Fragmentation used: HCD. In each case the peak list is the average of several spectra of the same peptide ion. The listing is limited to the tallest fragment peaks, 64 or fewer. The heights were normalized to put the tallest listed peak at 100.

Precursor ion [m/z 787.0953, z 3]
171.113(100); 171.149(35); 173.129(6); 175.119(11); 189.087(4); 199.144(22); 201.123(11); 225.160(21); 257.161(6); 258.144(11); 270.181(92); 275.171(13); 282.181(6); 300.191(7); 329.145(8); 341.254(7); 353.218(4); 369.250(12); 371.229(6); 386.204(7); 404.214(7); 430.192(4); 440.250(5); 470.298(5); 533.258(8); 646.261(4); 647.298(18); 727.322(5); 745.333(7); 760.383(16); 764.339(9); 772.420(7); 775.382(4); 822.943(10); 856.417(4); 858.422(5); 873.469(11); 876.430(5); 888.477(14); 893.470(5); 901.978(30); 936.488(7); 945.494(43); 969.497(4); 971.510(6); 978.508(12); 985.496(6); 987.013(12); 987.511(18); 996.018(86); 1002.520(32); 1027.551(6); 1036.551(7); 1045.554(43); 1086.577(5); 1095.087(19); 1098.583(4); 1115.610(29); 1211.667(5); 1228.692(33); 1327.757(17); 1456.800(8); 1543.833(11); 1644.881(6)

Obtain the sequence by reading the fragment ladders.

The neutral mass calculated from the precursor m/z 787.0953 and charge 3+ is 2358.264 Da.

y ladder, starting at 19.018 for water plus a proton, read from the C-terminus:
y2 275.171: +256.153 = a mass that would fit K + Q
y3 404.214: +129.043 = E
y4 533.258: +129.044 = E
y5 647.298: +114.040 = N
y6 760.383: +113.085 = L/I
y7 888.477: +128.094 = K
y8 1002.520: +114.043 = N
y9 1115.610: +113.090 = L/I
y10 1228.692: +113.082 = L/I
y11 1327.757: +99.065 = V
y12 1456.800: +129.043 = E
y13 1543.833: +87.033 = S
y14 1644.881: +101.048 = T
From the last y ion up to MH+: 714.39 = a gap that this step does not resolve

Beginning at a proton (1.007), read the b ions from the N-terminus:
b2 171.113: +170.106 = a mass that would fit A + V, or G + L/I
b3 270.181: +99.068 = V
b4 369.250: +99.069 = V
b5 470.298: +101.048 = T

Given the precursor mass, the b ion at 470.298 and the y ion at 1644.881 break bonds that are 245.10 apart: a mass that would fit M + N

The steps fix <gap 170.106>VVT<gap 245.10>TSEVLLNKLNEE<gap 256.153>, where a mass stands for residues that they leave open. L stands for leucine or isoleucine, which have the same mass.

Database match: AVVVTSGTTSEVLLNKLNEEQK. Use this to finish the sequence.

170.106 Da is AV, whose residues add up to 170.106.
245.10 Da is SGT, whose residues add up to 245.101.
256.153 Da is QK, whose residues add up to 256.154.
Whole peptide: calculated 2358.264 Da, measured 2358.264.

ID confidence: 0.99
What each peak is:
| m/z | ion |
|---|---|
| 275.171 | y2 |
| 404.214 | y3 |
| 533.258 | y4 |
| 647.298 | y5 |
| 760.383 | y6 |
| 888.477 | y7 |
| 1002.520 | y8 |
| 1115.610 | y9 |
| 1228.692 | y10 |
| 1327.757 | y11 |
| 1456.800 | y12 |
| 1543.833 | y13 |
| 772.420 | y13^2 |
| 1644.881 | y14 |
| 822.943 | y14^2 |
| 873.469 | y15^2 |
| 901.978 | y16^2 |
| 945.494 | y17^2 |
| 996.018 | y18^2 |
| 1045.554 | y19^2 |
| 1095.087 | y20^2 |
| 171.113 | b2 |
| 270.181 | b3 |
| 369.250 | b4 |
| 470.298 | b5 |
| 257.161 | y2-H2O |
| 258.144 | y2-NH3 |
| 386.204 | y3-H2O |
| 985.496 | y8-NH3 |
| 1098.583 | y9-NH3 |
| 1211.667 | y10-NH3 |
| 893.470 | y16-NH3^2 |
| 936.488 | y17-H2O^2 |
| 987.013 | y18-H2O^2 |
| 987.511 | y18-NH3^2 |
| 1036.551 | y19-H2O^2 |
| 1086.577 | y20-NH3^2 |
| 341.254 | a4 |
| 171.149 | int. VV-CO |
| 173.129 | int. VT-CO |
| 189.087 | int. TS |
| 199.144 | int. VV |
| 201.123 | int. VT |
| 282.181 | int. VVT-H2O |
| 300.191 | int. VVT |